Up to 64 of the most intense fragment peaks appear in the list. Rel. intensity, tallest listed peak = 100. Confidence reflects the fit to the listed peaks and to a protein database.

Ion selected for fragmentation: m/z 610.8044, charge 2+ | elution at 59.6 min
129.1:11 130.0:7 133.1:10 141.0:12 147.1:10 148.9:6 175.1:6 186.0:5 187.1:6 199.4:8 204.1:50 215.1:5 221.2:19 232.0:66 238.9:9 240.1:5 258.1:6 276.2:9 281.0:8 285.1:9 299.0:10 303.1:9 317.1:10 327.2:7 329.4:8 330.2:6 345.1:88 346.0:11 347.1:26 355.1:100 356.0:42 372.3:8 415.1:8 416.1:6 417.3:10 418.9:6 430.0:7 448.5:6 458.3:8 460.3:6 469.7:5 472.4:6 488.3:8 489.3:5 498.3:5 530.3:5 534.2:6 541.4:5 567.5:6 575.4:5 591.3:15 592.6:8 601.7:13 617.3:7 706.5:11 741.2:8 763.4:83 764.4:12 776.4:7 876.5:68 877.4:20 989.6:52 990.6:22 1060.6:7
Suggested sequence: C(cam)ALLGDMLAEK
Confidence in the match: almost certain
Modified residues: carbamidomethylation on C1 | Elemental formula: C51H89N13O17S2 | Intensity explained: 58% | Residues the ladder does not order: G5-D6
Assigned peaks:
129.1 11 y1-H2O
130.0 7 ?
133.1 10 a1
141.0 12 ?
147.1 10 y1
148.9 6 ?
175.1 6 ?
186.0 5 ?
187.1 6 ?
199.4 8 ?
204.1 50 a2
215.1 5 b2-NH3
221.2 19 ?
232.0 66 b2
238.9 9 ?
240.1 5 ?
258.1 6 y2-H2O
276.2 9 y2
281.0 8 ?
285.1 9 ?
299.0 10 ?
303.1 9 ?
317.1 10 a3
327.2 7 b3-H2O
329.4 8 ?
330.2 6 ?
345.1 88 b3
346.0 11 ?
347.1 26 y3
355.1 100 ?
356.0 42 ?
372.3 8 ?
415.1 8 ?
416.1 6 ?
417.3 10 ?
418.9 6 ?
430.0 7 ?
448.5 6 ?
458.3 8 b4
460.3 6 y4
469.7 5 ?
472.4 6 ?
488.3 8 ?
489.3 5 ?
498.3 5 ?
530.3 5 ?
534.2 6 ?
541.4 5 ?
567.5 6 ?
575.4 5 ?
591.3 15 y5
592.6 8 ?
601.7 13 parent-H2O^2+
617.3 7 ?
706.5 11 ?
741.2 8 ?
763.4 83 y7
764.4 12 y7 iso1
776.4 7 ?
876.5 68 y8
877.4 20 y8 iso1
989.6 52 y9
990.6 22 y9 iso1
1060.6 7 y10

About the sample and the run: Peptides were produced with trypsin as the protease. Spectra were acquired by HCD fragmentation; the instrument was Orbitrap Fusion. Fragment m/z values are accurate only to about 0.5.